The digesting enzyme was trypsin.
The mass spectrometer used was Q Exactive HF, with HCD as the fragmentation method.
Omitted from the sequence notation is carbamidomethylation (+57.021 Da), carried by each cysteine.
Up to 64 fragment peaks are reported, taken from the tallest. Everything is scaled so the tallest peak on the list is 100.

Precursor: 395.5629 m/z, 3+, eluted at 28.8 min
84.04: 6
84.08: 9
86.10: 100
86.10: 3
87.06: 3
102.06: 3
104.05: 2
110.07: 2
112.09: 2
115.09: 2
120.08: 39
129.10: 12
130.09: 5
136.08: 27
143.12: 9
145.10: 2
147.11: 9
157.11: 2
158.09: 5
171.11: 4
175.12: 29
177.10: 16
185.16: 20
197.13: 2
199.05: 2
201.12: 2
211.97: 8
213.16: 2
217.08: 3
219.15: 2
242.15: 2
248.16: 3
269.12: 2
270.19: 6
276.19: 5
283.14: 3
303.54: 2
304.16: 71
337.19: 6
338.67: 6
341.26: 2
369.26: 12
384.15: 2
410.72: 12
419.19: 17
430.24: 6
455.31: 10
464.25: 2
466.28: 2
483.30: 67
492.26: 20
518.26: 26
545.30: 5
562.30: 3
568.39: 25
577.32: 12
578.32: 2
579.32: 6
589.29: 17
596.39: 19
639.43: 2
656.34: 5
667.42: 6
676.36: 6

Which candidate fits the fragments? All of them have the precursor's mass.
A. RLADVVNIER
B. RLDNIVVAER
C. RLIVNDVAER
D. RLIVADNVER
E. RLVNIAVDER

Best fit: E
Matched b and y ion counts: 3 for A, 3 for B, 5 for C, 3 for D and 11 for E.

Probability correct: 0.99
Explained peaks:
immonium E-H2O: 84.04
immonium L/I: 86.10
immonium N: 87.06
immonium E: 102.06
immonium R-NH3: 112.09
internal AV-CO: 143.12
y1-H2O+: 157.11
y1-NH3+: 158.09
internal AV: 171.11
y1+: 175.12
internal LV-CO: 185.16
internal LV: 213.16
b4++: 242.15
b2+: 270.19
y2+: 304.16
a3+: 341.26
b3+: 369.26
y3+: 419.19
a4+: 455.31
b4-NH3+: 466.28
b4+: 483.30
y4+: 518.26
a5+: 568.39
y5+: 589.29
b5+: 596.39
a6+: 639.43
b6+: 667.42